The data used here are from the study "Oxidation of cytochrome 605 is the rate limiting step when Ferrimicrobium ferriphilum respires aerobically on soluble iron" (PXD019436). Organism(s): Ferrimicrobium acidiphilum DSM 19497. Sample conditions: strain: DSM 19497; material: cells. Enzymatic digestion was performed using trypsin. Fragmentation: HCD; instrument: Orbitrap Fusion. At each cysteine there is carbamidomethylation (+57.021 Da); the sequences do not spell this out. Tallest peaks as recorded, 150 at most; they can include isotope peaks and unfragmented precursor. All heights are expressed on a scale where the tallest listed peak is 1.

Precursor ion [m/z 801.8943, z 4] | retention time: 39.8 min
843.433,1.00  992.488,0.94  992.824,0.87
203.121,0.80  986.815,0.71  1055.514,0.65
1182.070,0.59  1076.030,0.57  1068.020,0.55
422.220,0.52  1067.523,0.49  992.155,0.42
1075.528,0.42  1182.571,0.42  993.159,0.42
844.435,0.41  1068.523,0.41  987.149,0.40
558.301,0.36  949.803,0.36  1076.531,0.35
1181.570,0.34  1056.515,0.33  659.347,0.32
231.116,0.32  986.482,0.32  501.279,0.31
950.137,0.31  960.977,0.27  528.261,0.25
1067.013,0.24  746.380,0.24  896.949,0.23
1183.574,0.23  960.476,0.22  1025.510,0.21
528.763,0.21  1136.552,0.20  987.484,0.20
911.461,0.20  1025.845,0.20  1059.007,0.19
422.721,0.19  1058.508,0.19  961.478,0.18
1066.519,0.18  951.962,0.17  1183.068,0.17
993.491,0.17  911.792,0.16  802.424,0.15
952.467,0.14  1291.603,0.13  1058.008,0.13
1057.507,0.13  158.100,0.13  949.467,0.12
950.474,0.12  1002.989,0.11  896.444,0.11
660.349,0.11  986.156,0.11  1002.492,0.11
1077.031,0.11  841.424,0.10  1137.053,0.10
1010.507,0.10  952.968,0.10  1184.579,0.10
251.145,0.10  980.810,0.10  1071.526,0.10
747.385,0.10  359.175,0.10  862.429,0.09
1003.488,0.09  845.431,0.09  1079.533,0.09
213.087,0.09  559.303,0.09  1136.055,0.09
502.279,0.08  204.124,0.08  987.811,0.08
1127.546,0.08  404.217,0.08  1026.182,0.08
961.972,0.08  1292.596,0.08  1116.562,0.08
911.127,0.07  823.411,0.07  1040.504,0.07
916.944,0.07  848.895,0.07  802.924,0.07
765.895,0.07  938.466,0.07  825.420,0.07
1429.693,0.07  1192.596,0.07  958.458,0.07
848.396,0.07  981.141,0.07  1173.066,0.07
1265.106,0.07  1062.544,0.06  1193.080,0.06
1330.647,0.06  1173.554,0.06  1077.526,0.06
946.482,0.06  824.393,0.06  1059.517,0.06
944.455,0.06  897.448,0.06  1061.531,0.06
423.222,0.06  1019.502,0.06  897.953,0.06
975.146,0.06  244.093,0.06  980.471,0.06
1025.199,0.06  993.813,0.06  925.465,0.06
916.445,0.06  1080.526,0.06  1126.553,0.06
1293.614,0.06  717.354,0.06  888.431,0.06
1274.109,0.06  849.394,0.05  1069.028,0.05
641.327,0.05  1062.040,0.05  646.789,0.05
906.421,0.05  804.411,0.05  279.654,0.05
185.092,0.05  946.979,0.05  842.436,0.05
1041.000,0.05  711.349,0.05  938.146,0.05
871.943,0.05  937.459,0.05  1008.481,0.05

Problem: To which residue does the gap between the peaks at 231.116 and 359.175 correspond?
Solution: Delta = 128.059; match: glutamine (Q) (residue mass 128.059).

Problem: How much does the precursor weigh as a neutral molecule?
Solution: Computed: 3203.548 Da. Method: (m/z − 1.00728) × 4.

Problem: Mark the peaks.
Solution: 501.279 y5, 251.145 y5^2+, 558.301 y6 +G, 279.654 y6^2+, 659.347 y7 +T, 746.380 y8 +S, 843.433 y9 +P, 422.220 y9^2+, 958.458 y10 +D, 1055.514 y11 +P, 528.261 y11^2+, 1126.553 y12 +A, 1330.647 y14 +FG, 848.396 y18^2+, 1067.523 y22^2+, 1136.055 y23^2+ +H, 1192.596 y24^2+ +L, 911.127 y27^3+ +FSL, 949.467 y28^3+ +D, 992.155 y29^3+ +Q, 231.116 b2 +MV, 359.175 b3 +Q, 1071.526 b9, 1075.528 b20^2+, 717.354 b20^3+, 1181.570 b22^2+ +PD, 825.420 y9-H2O, 1127.546 y23-NH3^2+, 871.943 b16-H2O^2+, 1002.492 b18-H2O^2+, 1066.519 b20-H2O^2+, 1173.066 b22-NH3^2+, 1265.106 b24-NH3^2+, 203.121 a2, 185.092 PS internal, 213.087 PD internal, 244.093 QD internal, 204.124 a2 13C, 422.721 y9^2+ 13C, 423.222 y9^2+ 13C2, 502.279 y5 13C, 528.763 y11^2+ 13C, 559.303 y6 13C, 660.349 y7 13C, 747.385 y8 13C, 844.435 y9 13C, 845.431 y9 13C2, 848.895 y18^2+ 13C, 849.394 y18^2+ 13C2, 911.461 y27^3+ 13C, 911.792 y27^3+ 13C2, 949.803 y28^3+ 13C, 950.137 y28^3+ 13C2, 950.474 y28^3+ 13C3, 992.488 y29^3+ 13C, 992.824 y29^3+ 13C2, 993.159 y29^3+ 13C3, 1002.989 b18-H2O^2+ 13C, 1003.488 b18-H2O^2+ 13C2, 1056.515 y11 13C, 1067.013 b20-H2O^2+ 13C, 1068.020 y22^2+ 13C, 1068.523 y22^2+ 13C2, 1069.028 y22^2+ 13C3, 1076.030 b20^2+ 13C, 1076.531 b20^2+ 13C2, 1077.031 b20^2+ 13C3, 1136.552 y23^2+ 13C, 1137.053 y23^2+ 13C2, 1182.070 b22^2+ 13C, 1182.571 b22^2+ 13C2, 1183.068 b22^2+ 13C3

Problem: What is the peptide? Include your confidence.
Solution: MVQDFSLLHPLIDGHGNFGAPDPSTGPAASR 99%

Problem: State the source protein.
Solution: DNA topoisomerase (ATP-hydrolyzing) (gyrA, A0A0D8FTI6), residues 97 to 127.

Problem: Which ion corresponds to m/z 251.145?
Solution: What appears at m/z 251.145 is y5^2+, namely the last 5 residues (PAASR), charge 2+.

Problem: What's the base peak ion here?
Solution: m/z 843.433 is due to y9, that is, the last 9 residues (PSTGPAASR), charge 1+.